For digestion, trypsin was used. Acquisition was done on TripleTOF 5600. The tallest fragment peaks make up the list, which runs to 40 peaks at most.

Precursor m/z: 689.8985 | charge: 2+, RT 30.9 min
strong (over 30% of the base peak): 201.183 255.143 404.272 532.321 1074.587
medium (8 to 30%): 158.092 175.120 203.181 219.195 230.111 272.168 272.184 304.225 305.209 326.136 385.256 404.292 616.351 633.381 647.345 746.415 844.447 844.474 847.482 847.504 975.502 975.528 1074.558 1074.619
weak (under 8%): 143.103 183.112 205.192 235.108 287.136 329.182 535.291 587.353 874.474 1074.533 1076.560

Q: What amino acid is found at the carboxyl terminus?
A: Arginine (R).

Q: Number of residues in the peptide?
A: The peptide has 9 residues.

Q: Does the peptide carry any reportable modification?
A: Yes (an iTRAQ 8-plex tag on the N-terminus).

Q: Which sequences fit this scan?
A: (+304.21)-VTQVDFLPR
How sure: 99%
Also possible: none close

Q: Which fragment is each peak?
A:
- 158.09: y1-NH3
- 175.12: y1
- 230.11: TQ internal
- 255.14: y2-NH3
- 272.17: y2
- 305.21: whole tag
- 329.18: TQV internal
- 385.26: y3
- 404.27: b1
- 532.32: y4
- 616.35: b3-NH3
- 633.38: b3
- 647.35: y5
- 746.42: y6
- 847.48: b5
- 874.47: y7
- 975.53: y8

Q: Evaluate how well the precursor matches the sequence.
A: The error is -7.1 ppm, given a calculated m/z of 689.9034.